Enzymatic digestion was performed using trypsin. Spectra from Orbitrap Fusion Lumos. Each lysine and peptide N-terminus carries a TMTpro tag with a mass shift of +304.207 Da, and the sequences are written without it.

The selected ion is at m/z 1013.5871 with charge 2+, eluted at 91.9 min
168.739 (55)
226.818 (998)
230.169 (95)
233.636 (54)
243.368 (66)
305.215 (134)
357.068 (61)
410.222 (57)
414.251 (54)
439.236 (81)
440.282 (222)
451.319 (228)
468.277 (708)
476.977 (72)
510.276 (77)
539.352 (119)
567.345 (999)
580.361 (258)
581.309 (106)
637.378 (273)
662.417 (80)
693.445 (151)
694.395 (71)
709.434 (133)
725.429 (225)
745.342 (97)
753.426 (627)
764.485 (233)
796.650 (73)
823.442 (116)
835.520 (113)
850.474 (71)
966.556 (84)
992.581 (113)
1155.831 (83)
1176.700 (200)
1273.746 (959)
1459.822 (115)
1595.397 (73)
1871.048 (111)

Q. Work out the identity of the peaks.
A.
305.22 whole tag
439.24 int(PPLM)
440.28 a(1)
451.32 y(1)
468.28 b(1)
510.28 int(PPLMA)
539.35 a(2)
567.35 b(2)
580.36 y(2)
581.31 int(PPLMAA)
637.38 y(9)++
693.45 y(3)
725.43 a(3)
753.43 b(3)
764.49 y(4)
835.52 y(5)
850.47 b(4)
966.56 y(6)
1176.70 y(8)
1273.75 y(9)
1459.82 y(10)

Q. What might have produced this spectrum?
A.
* YVWPPLMAAIEK (very strong)

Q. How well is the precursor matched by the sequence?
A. The calculated m/z equals 1013.5882; accordingly, the error equals -1.1 ppm.

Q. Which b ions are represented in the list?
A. b1, b2, b3 and b4.

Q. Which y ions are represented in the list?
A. y1, y2, y3, y4, y5, y6, y8, y9 and y10.